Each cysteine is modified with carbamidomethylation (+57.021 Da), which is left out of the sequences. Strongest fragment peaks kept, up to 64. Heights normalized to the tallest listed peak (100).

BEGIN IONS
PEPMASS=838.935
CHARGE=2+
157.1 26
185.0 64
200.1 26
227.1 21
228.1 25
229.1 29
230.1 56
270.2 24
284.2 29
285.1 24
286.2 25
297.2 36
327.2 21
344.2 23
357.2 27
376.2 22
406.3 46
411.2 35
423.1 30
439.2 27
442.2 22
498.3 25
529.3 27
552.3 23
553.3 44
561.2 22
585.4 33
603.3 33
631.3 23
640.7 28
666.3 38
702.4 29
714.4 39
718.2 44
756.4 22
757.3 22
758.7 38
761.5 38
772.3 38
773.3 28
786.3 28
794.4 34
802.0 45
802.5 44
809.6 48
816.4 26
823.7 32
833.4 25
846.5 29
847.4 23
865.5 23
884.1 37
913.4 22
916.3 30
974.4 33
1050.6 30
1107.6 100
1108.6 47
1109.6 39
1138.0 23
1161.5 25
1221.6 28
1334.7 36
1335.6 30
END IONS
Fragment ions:
406.3 y4
553.3 y5
666.3 y6
794.4 y7
865.5 y8
1050.6 y10
1107.6 y11
1334.7 y14
230.1 b3
200.1 y2-18
439.2 b6-18
552.3 b7-18
1108.6 y11+i
1335.6 y14+i
Putative IDs:
1. GDGIGGIGGQAQLFTSAK (confidence 99%)
Mods: none
Molecular formula: C72H117N21O25
Intensity explained: 27%
Bond coverage: 9 of 17
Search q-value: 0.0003
Protein's organism: Trichodesmium erythraeum
Neutral mass: 1675.855 Da
Order not shown by the fragments: G1-G3, G5-I7, G9-Q10, T15-K18

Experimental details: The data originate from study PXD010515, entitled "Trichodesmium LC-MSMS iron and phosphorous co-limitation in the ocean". The sample analysed here came from Trichodesmium erythraeum IMS101. Sample details: strain: IMS101. The peptides come from proteins digested with trypsin. Mass spectrometer used: Orbitrap Fusion. The fragment scans are low resolution (about ±0.5 m/z).